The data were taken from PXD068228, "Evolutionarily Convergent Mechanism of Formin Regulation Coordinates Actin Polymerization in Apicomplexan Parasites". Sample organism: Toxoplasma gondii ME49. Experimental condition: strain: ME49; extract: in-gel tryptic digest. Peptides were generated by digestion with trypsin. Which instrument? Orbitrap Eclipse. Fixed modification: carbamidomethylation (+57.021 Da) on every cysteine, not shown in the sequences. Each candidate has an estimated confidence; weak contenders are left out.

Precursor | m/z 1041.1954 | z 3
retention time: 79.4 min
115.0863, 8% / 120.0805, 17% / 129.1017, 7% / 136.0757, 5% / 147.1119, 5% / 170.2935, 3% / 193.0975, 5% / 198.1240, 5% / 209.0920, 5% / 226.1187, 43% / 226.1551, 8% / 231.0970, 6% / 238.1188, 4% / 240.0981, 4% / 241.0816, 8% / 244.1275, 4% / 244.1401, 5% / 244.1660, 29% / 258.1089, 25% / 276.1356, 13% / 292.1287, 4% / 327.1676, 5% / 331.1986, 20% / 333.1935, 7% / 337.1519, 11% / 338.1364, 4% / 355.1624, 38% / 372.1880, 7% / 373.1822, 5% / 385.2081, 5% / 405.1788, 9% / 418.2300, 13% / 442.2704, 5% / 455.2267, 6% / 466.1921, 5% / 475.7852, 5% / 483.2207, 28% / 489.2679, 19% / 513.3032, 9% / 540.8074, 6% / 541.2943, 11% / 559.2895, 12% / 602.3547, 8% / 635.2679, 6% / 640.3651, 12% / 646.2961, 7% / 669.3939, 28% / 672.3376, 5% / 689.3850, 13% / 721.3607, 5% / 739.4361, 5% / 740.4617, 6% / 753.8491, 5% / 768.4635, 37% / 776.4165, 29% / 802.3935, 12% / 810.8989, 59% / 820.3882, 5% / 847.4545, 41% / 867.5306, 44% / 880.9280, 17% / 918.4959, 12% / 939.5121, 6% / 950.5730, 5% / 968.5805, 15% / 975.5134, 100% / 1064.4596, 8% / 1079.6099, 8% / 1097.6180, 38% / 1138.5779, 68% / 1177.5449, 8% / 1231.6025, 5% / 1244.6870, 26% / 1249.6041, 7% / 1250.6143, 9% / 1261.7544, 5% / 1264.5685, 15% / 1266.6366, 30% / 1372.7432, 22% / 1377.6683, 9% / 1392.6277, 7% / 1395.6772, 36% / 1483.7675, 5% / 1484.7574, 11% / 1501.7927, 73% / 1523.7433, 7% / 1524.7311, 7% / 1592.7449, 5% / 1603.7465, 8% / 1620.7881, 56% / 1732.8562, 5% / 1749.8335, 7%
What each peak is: y1 +K (147.1119) | y2 +P (244.1660) | y3 +S (331.1986) | y4 +S (418.2300) | y5 +A (489.2679) | y6 +L (602.3547) | y7 +S (689.3850) | y8 +S (776.4165) | y9 +A (847.4545) | y10 +A (918.4959) | y11 +G (975.5134) | y12 +Y (1138.5779) | y13 +Q (1266.6366) | y14 +E (1395.6772) | y15 +Q (1523.7433) | y16 +P (1620.7881) | y16++ (810.8989) | y17 +E (1749.8335) | b2 +KP (226.1551) | b5 +SLS (513.3032) | b7 +GV (669.3939) | b8 +V (768.4635) | b9 +V (867.5306) | b10 +T (968.5805) | b11 +E (1097.6180) | b12 +F (1244.6870) | b13 +Q (1372.7432) | b14 +E (1501.7927) | y1-H2O (129.1017) | y13-NH3 (1249.6041) | y14-H2O (1377.6683) | b10-H2O (950.5730) | b10-H2O++ (475.7852) | b11-H2O (1079.6099) | b14-NH3 (1484.7574) | int. PQ-CO (198.1240) | int. PQ (226.1187) | int. TE (231.0970) | int. QE-H2O (240.0981) | int. SGV (244.1275) | int. QE (258.1089) | int. FQ (276.1356) | int. QY (292.1287) | int. QEP-H2O (337.1519) | int. QEP (355.1624) | int. PSLS (385.2081) | int. EFQ (405.1788) | int. QEPQ (483.2207) | Imm-F (120.0805) | Imm-Y (136.0757) | y13-NH3 M+1 (1250.6143)
Candidate: KPSLSGVVVTEFQEPQEQYGAASSLASSPK, 99%
Modified residues: none; Formula: C137H217N35O48; Error: +0.9 ppm; Intensity explained: 80%; Cleavages seen: 25 of 29; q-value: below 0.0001; Taxon: Toxoplasma gondii; Measured neutral mass: 3120.564 Da